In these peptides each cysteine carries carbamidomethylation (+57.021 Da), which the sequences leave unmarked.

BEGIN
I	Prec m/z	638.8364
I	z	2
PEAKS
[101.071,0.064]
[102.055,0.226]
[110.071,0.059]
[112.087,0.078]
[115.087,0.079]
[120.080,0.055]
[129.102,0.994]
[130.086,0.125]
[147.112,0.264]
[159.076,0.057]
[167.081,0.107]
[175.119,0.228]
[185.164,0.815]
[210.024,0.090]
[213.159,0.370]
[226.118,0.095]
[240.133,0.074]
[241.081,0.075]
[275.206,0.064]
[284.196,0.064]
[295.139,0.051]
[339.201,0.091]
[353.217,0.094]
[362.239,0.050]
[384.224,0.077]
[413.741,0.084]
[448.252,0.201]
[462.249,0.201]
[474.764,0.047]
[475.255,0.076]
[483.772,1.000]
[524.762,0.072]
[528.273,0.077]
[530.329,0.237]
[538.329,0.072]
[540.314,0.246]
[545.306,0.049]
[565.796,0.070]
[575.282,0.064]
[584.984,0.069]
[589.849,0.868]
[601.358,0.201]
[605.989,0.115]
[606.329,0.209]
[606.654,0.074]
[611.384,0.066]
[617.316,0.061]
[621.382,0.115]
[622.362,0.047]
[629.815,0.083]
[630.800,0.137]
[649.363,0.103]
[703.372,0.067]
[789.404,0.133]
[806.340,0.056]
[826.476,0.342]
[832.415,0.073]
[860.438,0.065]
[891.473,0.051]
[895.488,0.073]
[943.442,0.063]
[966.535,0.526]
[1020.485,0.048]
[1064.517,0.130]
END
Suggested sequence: VIAS(+79.97)PQAPASKK
Posterior probability: 0.99
Could also be: nothing close
Elemental formula: C53H94N15O19P; Mass error: -0.4 ppm; Share of listed intensity explained: 65%; Bond coverage: 7 of 11; Species: Mus musculus; Neutral mass: 1275.658 Da
Assigned peaks:
101.071 imm Q
129.102 y(1)-18
130.086 y(1)-17
147.112 y(1)
159.076 int. AS
185.164 a(2)
213.159 b(2)
226.118 int. PQ
240.133 int. APA
275.206 y(2)
284.196 b(3)
353.217 b(4)-98
362.239 y(3)
384.224 int. PASK
413.741 y(8)^2+
448.252 y(9)-98^2+
483.772 y(10)-98^2+
530.329 y(5)
540.314 y(11)-98^2+
589.849 parent-98^2+
649.363 b(7)-98
826.476 y(8)
966.535 y(10)-98
1064.517 y(10)

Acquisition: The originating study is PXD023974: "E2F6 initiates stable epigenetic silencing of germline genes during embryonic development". Source species: Mus musculus. Recorded for this sample: strain: E14TG2a embryonic stem cells; material: nuclear extract; genotype: 3xHA-E2F6 expressing; treatment: anti-HA immunoprecipitation. The instrument used was Q Exactive Plus.